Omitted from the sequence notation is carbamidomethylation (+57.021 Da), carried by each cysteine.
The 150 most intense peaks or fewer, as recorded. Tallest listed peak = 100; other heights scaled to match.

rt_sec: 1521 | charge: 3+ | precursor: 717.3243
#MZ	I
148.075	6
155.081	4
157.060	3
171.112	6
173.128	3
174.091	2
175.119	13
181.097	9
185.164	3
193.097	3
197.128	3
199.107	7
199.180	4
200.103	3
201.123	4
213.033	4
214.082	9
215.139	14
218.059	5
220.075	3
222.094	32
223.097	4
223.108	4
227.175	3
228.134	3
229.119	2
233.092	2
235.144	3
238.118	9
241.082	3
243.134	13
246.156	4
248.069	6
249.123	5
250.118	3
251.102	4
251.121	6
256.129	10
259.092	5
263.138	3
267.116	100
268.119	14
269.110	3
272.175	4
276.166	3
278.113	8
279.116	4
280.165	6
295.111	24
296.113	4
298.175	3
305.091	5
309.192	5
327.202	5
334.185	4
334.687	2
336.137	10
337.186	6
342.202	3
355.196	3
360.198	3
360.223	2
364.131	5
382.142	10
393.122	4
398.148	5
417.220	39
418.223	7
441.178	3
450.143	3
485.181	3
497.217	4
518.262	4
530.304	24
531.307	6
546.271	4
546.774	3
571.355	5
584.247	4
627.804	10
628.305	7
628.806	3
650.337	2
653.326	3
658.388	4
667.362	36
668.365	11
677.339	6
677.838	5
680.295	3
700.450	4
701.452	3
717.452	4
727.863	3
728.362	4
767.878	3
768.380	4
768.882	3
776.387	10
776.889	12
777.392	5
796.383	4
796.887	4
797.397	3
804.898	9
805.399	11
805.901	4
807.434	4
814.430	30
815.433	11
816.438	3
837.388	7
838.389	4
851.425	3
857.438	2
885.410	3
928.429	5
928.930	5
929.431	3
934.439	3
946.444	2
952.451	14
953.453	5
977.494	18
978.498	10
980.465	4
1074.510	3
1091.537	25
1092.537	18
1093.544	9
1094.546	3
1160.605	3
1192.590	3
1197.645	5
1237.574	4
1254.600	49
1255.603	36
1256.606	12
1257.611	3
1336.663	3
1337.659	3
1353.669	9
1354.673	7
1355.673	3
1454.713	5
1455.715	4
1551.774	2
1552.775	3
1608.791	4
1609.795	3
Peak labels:
mz,ion
175.12,y1
246.16,y2
360.20,y3
417.22,y4
530.30,y5
667.36,y6
334.19,y6^2
814.43,y7
977.49,y8
1091.54,y9
546.27,y9^2
1254.60,y10
627.80,y10^2
1353.67,y11
677.34,y11^2
1454.71,y12
727.86,y12^2
1551.77,y13
776.39,y13^2
1608.79,y14
804.90,y14^2
928.43,y16^2
295.11,b2
382.14,b3
650.34,y6-17
1074.51,y9-17
1237.57,y10-17
767.88,y13-17^2
796.38,y14-17^2
364.13,b3-18
267.12,a2
155.08,int. GP
171.11,int. IG
173.13,int. TV-28
181.10,int. PT-18
199.11,int. PT
201.12,int. TV
218.06,int. CG
220.08,int. SC-28
223.11,int. YS-28
233.09,int. YS-18
235.14,int. VY-28
238.12,int. GPT-18
248.07,int. SC
250.12,int. YN-28
251.10,int. YS
256.13,int. GPT
263.14,int. VY
278.11,int. YN
280.17,int. PTV-18
298.18,int. PTV
305.09,int. SCG
355.20,int. GPTV
441.18,int. YNY
268.12,a2 isotope
296.11,b2 isotope
334.69,y6^2 isotope
418.22,y4 isotope
531.31,y5 isotope
546.77,y9^2 isotope
628.31,y10^2 isotope
628.81,y10^2 2nd isotope
668.37,y6 isotope
677.84,y11^2 isotope
728.36,y12^2 isotope
768.38,y13-17^2 isotope
768.88,y13-17^2 2nd isotope
776.89,y13^2 isotope
777.39,y13^2 2nd isotope
796.89,y14-17^2 isotope
805.40,y14^2 isotope
805.90,y14^2 2nd isotope
815.43,y7 isotope
816.44,y7 2nd isotope
928.93,y16^2 isotope
929.43,y16^2 2nd isotope
978.50,y8 isotope
1092.54,y9 isotope
1093.54,y9 2nd isotope
1094.55,y9 3rd isotope
1255.60,y10 isotope
1256.61,y10 2nd isotope
1257.61,y10 3rd isotope
1354.67,y11 isotope
1355.67,y11 2nd isotope
1455.72,y12 isotope
1552.78,y13 isotope
1609.80,y14 isotope
Shortlist:
1. MYSCGPTVYNYFHIGNAR [99%]
Modifications: only the fixed ones
Calculated mass: 2148.9510 Da
Intensity explained: 73%
Bond coverage: 16 of 17
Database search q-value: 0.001
Order taken from the database: M1-Y2

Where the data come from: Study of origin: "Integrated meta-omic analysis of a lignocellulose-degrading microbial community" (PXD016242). The sample: organism: SEM1b microbial consortium (Ruminiclostridium thermocellum, Coprothermobacter proteolyticus, Methanothermobacter thermautotrophicus and others); material: cells from culture; medium: spruce cellulose medium; time: 18 h. The protease used was trypsin. The mass spectrometer used was Q Exactive, with HCD as the fragmentation method.